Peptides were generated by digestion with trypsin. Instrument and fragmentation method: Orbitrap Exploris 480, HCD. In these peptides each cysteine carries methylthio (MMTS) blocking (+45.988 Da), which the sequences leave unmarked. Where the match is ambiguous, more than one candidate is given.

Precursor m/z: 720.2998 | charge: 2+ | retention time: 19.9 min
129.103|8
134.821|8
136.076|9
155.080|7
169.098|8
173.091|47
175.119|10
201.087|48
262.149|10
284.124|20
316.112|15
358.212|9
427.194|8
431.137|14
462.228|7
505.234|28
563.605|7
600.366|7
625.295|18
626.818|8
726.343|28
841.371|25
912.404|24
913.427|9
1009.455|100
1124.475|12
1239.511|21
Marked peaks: 175.119 y1 +R; 262.149 y2 +S; 462.228 y4 +AE; 625.295 y5 +Y; 726.343 y6 +T; 841.371 y7 +D; 912.404 y8 +A; 1009.455 y9 +P; 505.234 y9²⁺; 1124.475 y10 +D; 1239.511 y11 +D; 201.087 b2 +AE; 316.112 b3 +D; 431.137 b4 +D; 173.091 a2; 169.098 int(PA); 284.124 int(DPA); 136.076 imm(Y)
Sequence: AEDDPADTYAESR [near certain]
Molecular formula: C58H86N16O27
Monoisotopic mass: 1438.5848 Da
Share of listed intensity explained: 86%
Observed mass: 1438.585 Da